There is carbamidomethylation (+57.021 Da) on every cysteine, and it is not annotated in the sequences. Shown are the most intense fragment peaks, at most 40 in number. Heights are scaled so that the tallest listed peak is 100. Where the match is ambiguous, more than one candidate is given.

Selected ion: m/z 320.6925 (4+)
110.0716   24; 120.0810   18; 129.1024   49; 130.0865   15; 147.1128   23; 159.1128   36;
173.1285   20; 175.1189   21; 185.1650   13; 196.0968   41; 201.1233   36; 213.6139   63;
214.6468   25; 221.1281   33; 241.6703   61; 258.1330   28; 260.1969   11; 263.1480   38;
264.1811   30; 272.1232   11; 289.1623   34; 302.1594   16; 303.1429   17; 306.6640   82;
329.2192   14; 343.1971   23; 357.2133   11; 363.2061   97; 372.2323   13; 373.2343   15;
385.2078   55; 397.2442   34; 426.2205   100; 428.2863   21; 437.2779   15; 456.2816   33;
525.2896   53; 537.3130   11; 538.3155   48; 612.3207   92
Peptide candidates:
- VKDLVLSVHNR, probability 99%
Modified residues: none | Chemical formula: C56H98N18O16 | Precursor error: +0.1 ppm | Protein match: Spliceosome associated factor 3, U4/U6 recycling protein (SART3, Q15020) | Organism: Homo sapiens | Precursor neutral mass: 1278.741 Da | Residues the ladder does not order: V1-D3
Peak annotations:
110.0716   24 [imm(H)]; 120.0810   18 [unassigned]; 129.1024   49 [unassigned]; 130.0865   15 [unassigned]; 147.1128   23 [unassigned]; 159.1128   36 [unassigned];
173.1285   20 [internal LS-28]; 175.1189   21 [y1]; 185.1650   13 [unassigned]; 196.0968   41 [unassigned]; 201.1233   36 [internal LS]; 213.6139   63 [y3^2];
214.6468   25 [unassigned]; 221.1281   33 [unassigned]; 241.6703   61 [unassigned]; 258.1330   28 [unassigned]; 260.1969   11 [unassigned]; 263.1480   38 [y4^2];
264.1811   30 [unassigned]; 272.1232   11 [unassigned]; 289.1623   34 [y2]; 302.1594   16 [unassigned]; 303.1429   17 [unassigned]; 306.6640   82 [y5^2];
329.2192   14 [unassigned]; 343.1971   23 [b3]; 357.2133   11 [internal KDL]; 363.2061   97 [y6^2]; 372.2323   13 [unassigned]; 373.2343   15 [unassigned];
385.2078   55 [unassigned]; 397.2442   34 [unassigned]; 426.2205   100 [y3]; 428.2863   21 [a4]; 437.2779   15 [unassigned]; 456.2816   33 [b4];
525.2896   53 [y4]; 537.3130   11 [unassigned]; 538.3155   48 [unassigned]; 612.3207   92 [y5]

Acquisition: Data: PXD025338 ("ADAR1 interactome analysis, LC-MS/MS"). Origin (species): Homo sapiens. The study examines how the E3 ubiquitin ligase SMURF2 regulates the RNA editing enzyme ADAR1p110 and its protein-protein interactions. Tagged ADAR1p110 or MYC-tagged proteins were immunoprecipitated from transduced HEK-293T cells and the co-purified proteins were identified by LC-MS/MS. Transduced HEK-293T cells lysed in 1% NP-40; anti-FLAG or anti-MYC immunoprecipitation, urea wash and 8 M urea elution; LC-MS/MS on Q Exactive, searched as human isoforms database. Conditions of this sample: strain: HEK-293T; material: cells. Digestion enzyme: trypsin. Note that the data were acquired on Q Exactive with HCD fragmentation.